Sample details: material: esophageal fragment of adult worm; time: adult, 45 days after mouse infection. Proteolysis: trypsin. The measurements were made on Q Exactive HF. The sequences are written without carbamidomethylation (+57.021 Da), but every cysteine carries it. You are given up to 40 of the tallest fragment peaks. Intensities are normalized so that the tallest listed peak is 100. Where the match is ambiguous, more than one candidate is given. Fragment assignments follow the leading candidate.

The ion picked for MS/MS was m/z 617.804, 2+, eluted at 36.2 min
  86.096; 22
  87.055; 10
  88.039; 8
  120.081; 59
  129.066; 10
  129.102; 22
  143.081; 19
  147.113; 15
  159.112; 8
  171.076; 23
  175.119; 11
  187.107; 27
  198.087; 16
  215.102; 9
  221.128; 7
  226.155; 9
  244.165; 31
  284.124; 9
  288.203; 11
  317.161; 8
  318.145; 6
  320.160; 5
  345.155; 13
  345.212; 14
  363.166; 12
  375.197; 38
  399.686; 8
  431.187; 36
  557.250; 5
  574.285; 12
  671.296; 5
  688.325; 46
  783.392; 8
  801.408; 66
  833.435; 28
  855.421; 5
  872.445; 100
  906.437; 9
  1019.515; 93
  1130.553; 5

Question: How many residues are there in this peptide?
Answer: Residue count: 11.

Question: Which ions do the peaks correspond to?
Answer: 86.096 imm L/I, 87.055 a1, 88.039 imm D, 120.081 imm F, 129.102 y1-H2O, 147.113 y1, 198.087 b2-H2O, 226.155 y2-H2O, 244.165 y2, 320.160 int TFA, 345.155 b3-H2O, 345.212 y3, 363.166 b3, 557.250 y5-NH3, 574.285 y5, 671.296 y6-NH3, 688.325 y6, 783.392 y7-H2O, 801.408 y7, 855.421 y8-NH3, 872.445 y8, 1019.515 y9

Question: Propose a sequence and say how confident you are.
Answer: NTFALNNDTPK
Reliability: near certain

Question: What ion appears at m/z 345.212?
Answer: m/z 345.212, ion y3, the last 3 residues (TPK), charge 1+.

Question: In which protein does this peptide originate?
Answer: Venom allergen-like (VAL) 11 protein (G4VC56), residues 163 to 173; number of other genes with the same peptide: 2.

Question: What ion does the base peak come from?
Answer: m/z 872.445 is y8: the last 8 residues (ALNNDTPK), charge 1+.

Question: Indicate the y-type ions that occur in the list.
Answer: y1, y2, y3, y5, y6, y7, y8 and y9.